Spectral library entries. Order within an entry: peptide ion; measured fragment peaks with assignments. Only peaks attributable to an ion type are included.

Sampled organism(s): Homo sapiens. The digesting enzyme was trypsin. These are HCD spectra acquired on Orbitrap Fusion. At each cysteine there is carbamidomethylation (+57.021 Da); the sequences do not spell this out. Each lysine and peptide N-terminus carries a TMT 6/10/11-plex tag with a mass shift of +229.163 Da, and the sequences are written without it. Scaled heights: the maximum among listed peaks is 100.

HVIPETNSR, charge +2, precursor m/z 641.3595
110.071 4 imm. H
112.087 4 imm. R-NH3
158.092 4 y1-NH3
175.119 19 y1
227.103 4 int. PE
230.170 77 tag ion
245.124 6 y2-NH3
262.151 5 y2
328.150 4 int. PET
339.234 23 a1
359.168 5 y3-NH3
367.229 79 b1
438.302 12 a2
460.216 5 y4-NH3
466.297 81 b2
477.241 31 y4
551.385 8 a3
579.382 98 b3
606.285 3 y5
632.355 14 precursor-H2O^2+
632.852 24 precursor-NH3^2+
686.310 19 y6-NH3
703.337 95 y6
777.481 4 a5
799.399 6 y7-NH3
805.477 23 b5
816.422 72 y7
888.513 3 b6-H2O
906.527 5 b6
915.490 100 y8
1020.566 6 b7
Probability: 99%

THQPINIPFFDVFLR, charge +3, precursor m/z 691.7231
110.071 27 imm. H
120.081 19 imm. F
175.119 12 y1
230.170 28 tag ion
298.671 46 b3^2+
325.187 24 y5^2+
347.197 19 b4^2+
403.740 11 b5^2+
460.761 32 b6^2+
468.277 27 b2
534.341 13 y4
568.340 8 a3
596.335 55 b3
649.370 9 y5
796.430 14 y6
920.516 14 b6
943.502 18 y7
1040.557 100 y8
1267.684 17 y10
Probability: 99%

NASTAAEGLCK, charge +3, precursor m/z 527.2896
102.055 7 imm. E
133.043 6 imm. C(cam)
187.071 2 int. EG
201.087 7 int. AE
230.170 15 tag ion
258.108 4 int. AEG
260.143 3 y2-NH3^2+
268.657 15 y2^2+
376.276 55 y1
415.250 4 b2
502.284 7 b3
536.306 100 y2
585.320 16 b4-H2O
603.330 22 b4
646.373 4 a5
649.391 13 y3
656.358 5 b5-H2O
674.368 46 b5
706.413 32 y4
745.405 33 b6
817.444 5 y5-H2O
835.455 9 y5
846.451 3 a7
874.447 14 b7
906.494 3 y6
931.470 37 b8
1044.554 3 b9
Probability: 99%